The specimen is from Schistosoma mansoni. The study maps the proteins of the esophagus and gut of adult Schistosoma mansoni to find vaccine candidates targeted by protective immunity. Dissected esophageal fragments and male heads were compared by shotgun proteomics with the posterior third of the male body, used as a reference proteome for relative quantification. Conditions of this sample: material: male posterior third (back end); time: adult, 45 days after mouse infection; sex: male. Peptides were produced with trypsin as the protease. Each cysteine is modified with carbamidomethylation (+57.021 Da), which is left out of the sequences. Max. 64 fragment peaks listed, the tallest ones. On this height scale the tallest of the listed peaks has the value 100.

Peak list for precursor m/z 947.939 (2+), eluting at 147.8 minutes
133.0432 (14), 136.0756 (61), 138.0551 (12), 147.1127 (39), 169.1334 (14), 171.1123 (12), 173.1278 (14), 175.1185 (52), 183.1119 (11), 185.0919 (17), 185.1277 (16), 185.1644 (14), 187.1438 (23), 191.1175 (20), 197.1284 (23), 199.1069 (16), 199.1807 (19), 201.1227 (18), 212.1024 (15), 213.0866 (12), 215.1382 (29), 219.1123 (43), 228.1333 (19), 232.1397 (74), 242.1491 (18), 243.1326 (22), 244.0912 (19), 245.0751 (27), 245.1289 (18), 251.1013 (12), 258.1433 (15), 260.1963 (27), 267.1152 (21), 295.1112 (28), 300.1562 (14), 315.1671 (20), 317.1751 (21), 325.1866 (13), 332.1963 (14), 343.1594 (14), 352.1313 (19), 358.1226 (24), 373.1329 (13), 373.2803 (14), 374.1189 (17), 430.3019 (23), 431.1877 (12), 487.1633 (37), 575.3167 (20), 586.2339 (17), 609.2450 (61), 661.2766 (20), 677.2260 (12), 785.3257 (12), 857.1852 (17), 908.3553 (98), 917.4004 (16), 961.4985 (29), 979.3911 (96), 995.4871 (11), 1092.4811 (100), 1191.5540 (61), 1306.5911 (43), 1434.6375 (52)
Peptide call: FALEGADVIAPSDMMDGR - 99%
Calculated mass: 1893.8601 Da
Explained intensity: 51%
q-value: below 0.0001
Protein: Delta-aminolevulinic acid dehydratase (A0A3Q0KFB6)
Residues: 157-174
Organism: Schistosoma mansoni
Stretches of unproven order: F1-A2, G5-A6, P11-D13, M14-D16
Ions assigned:
m/z 175.1185: y1+
m/z 185.0919: int PS
m/z 185.1277: int AL
m/z 191.1175: a2+
m/z 215.1382: int LE-CO
m/z 219.1123: b2+
m/z 232.1397: y2+
m/z 243.1326: int LE
m/z 244.0912: int GAD
m/z 300.1562: int LEG
m/z 332.1963: b3+
m/z 343.1594: int GADV
m/z 373.1329: int EGAD
m/z 609.2450: y5+
m/z 677.2260: int PSDMMD
m/z 908.3553: y8+
m/z 979.3911: y9+
m/z 1092.4811: y10+
m/z 1191.5540: y11+
m/z 1306.5911: y12+
m/z 1434.6375: y14+